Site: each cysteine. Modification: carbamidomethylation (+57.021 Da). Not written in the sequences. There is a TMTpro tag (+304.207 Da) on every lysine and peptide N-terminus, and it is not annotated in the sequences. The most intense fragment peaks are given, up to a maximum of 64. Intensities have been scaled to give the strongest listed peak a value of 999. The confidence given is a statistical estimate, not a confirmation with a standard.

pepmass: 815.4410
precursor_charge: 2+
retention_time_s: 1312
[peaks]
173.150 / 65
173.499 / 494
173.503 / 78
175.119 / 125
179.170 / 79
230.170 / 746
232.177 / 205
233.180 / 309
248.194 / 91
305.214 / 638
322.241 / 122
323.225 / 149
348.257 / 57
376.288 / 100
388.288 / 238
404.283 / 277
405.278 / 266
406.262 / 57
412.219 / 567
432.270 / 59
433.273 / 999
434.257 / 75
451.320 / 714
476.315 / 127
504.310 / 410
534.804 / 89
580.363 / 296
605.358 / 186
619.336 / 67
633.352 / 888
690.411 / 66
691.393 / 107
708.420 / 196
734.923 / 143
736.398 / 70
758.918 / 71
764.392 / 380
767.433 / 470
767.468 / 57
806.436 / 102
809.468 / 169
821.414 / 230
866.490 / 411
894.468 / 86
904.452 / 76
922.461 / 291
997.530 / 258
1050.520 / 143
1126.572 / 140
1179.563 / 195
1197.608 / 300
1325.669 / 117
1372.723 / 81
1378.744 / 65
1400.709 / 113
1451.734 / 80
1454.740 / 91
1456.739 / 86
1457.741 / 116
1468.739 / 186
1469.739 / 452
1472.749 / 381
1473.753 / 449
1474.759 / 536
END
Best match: QAEMGTQEK [0.99]
Chemical formula: C56[13C]14H118N14[15N]4O23S; Theoretical neutral mass: 1628.8689 Da; Precursor mass error: -0.9 ppm; Matched intensity: 51%; Cleavages seen: 8 of 8; Source protein: La ribonucleoprotein domain family, member 6 (Predicted) (Larp6, A6J549); Taxon: Rattus norvegicus; Order not shown by the fragments: none
Interpreted peaks: whole tag = 305.214, a1 = 405.278, b1 = 433.273, y1 = 451.320, a2 = 476.315, b2 = 504.310, y2 = 580.363, a3 = 605.358, b3 = 633.352, y3-H2O = 690.411, y3-NH3 = 691.393, y3 = 708.420, a4 = 736.398, b4 = 764.392, precursor-H2O(2+) = 806.436, y4 = 809.468, b5 = 821.414, y5 = 866.490, a6 = 894.468, b6-H2O = 904.452, b6 = 922.461, y6 = 997.530, b7 = 1050.520, y7 = 1126.572, b8 = 1179.563, y8 = 1197.608

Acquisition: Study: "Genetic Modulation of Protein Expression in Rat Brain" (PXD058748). The sample under study is from Rattus norvegicus. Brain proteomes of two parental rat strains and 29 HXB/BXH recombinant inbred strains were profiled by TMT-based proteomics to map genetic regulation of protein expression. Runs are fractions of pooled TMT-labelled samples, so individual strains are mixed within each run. Digestion enzyme: trypsin. Data were collected with HCD fragmentation on Orbitrap Fusion.